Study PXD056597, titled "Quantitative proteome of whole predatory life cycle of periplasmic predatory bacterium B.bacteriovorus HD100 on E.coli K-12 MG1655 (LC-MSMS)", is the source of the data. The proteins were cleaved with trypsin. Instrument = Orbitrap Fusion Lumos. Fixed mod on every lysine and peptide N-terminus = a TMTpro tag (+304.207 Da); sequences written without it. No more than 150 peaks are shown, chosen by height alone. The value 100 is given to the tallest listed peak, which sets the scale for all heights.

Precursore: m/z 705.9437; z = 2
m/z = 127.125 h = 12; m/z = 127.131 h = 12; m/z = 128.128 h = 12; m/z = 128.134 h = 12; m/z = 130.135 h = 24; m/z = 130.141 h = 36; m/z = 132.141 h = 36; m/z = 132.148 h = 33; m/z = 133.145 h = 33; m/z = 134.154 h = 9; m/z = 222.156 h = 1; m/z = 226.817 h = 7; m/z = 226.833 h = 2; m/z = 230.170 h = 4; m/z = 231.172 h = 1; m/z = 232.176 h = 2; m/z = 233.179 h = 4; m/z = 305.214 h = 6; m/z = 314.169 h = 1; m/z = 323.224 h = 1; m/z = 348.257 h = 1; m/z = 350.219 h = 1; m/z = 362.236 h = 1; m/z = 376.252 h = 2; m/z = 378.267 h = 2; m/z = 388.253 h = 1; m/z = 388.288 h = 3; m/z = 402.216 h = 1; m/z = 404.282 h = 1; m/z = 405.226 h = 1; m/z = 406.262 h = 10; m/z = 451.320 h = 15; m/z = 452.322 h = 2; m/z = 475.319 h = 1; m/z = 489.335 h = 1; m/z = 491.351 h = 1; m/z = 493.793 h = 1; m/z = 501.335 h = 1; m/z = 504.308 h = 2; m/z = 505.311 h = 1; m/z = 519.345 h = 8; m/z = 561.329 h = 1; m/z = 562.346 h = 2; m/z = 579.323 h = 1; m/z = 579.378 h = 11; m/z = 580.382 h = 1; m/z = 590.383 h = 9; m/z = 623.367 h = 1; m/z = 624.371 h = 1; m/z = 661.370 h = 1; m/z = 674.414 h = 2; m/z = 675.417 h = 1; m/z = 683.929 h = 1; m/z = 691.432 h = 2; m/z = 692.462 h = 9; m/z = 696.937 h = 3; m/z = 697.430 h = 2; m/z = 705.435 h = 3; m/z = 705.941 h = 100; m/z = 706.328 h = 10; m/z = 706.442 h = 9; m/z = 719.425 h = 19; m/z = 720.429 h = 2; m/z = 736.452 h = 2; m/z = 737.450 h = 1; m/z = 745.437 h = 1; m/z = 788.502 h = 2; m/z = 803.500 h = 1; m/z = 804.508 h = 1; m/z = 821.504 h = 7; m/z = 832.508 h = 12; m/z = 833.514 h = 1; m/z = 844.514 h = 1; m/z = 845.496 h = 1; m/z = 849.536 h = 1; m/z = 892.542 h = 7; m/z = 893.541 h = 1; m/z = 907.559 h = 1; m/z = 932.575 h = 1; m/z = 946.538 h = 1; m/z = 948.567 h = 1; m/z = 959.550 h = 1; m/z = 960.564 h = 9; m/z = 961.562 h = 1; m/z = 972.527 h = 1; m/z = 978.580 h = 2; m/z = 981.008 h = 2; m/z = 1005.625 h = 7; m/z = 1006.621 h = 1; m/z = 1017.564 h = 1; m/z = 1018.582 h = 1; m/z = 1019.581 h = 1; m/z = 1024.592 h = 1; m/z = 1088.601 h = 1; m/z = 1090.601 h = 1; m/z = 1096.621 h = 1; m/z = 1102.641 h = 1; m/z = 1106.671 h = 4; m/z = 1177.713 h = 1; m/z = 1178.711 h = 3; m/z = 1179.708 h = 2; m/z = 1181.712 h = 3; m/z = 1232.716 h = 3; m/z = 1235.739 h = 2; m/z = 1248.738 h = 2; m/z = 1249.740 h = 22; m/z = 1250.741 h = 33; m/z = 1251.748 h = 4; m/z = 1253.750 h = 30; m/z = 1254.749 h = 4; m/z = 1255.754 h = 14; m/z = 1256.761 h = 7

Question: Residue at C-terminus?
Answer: K = lysine.

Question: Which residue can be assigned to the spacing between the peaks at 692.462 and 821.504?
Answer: Gap: 129.042 | Match: glutamate (E) | Residue mass: 129.043

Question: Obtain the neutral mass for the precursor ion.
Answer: Subtract 1.00728 from the m/z and multiply the result by 2: 1409.873 Da.

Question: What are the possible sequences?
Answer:
1) TLAEIQK: highly likely

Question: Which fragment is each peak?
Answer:
127.125	reporter ion
127.131	reporter ion
128.128	reporter ion
128.134	reporter ion
130.135	reporter ion
130.141	reporter ion
132.141	reporter ion
132.148	reporter ion
133.145	reporter ion
134.154	reporter ion
305.214	whole tag
314.169	internal-LAE
378.267	a(1)
406.262	b(1)
451.320	y(1)
452.322	y(1) 13C
491.351	a(2)
501.335	b(2)-H2O
519.345	b(2)
562.346	y(2)-NH3
579.378	y(2)
580.382	y(2) 13C
590.383	b(3)
691.432	a(4)
692.462	y(3)
696.937	parent-H2O^2+
705.941	parent^2+
706.442	parent^2+ 13C
719.425	b(4)
720.429	b(4) 13C
803.500	y(4)-H2O
804.508	a(5)
821.504	y(4)
832.508	b(5)
833.514	b(5) 13C
892.542	y(5)
893.541	y(5) 13C
932.575	a(6)
960.564	b(6)
961.562	b(6) 13C
1005.625	y(6)
1006.621	y(6) 13C

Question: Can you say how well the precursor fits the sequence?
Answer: The m/z calculates to 705.9442, so the error is -0.8 ppm.